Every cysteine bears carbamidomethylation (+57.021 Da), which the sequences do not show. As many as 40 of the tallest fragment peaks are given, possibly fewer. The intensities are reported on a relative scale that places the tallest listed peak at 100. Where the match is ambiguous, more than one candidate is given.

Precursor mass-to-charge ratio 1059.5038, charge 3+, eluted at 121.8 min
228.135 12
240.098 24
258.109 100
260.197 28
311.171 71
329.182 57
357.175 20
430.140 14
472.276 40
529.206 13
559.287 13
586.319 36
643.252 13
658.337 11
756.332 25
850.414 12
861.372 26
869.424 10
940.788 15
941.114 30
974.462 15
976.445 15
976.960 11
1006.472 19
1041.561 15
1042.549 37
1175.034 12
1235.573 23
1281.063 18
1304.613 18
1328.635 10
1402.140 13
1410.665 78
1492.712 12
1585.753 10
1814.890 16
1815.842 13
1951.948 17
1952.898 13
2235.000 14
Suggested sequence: EAGVPDGCVNIIHGQHSAVNFICDNPDIK
How sure: probable
Also possible: nothing close
Modified residues: only the fixed ones | Calculated monoisotopic mass: 3175.4815 Da | Backbone bonds with an ion: 10 of 28 | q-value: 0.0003 | Species: Caenorhabditis elegans | Neutral mass: 3175.490 Da
Ions assigned: 228.135: int. NI, 240.098: b3-18, 258.109: b3, 260.197: y2, 329.182: a4, 357.175: b4, 430.140: int. PDGC, 472.276: y4, 529.206: int. PDGCV, 586.319: y5, 643.252: int. PDGCVN, 861.372: y7, 974.462: y8, 1235.573: y10, 1304.613: y23^2+, 1402.140: y25-17^2+, 1410.665: y25^2+, 1492.712: y13

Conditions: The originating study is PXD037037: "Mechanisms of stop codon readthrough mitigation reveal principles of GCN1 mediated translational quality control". Species in the dataset: Caenorhabditis elegans and Homo sapiens. Digestion enzyme: trypsin. Fragment spectra were generated by HCD and measured on Q Exactive HF.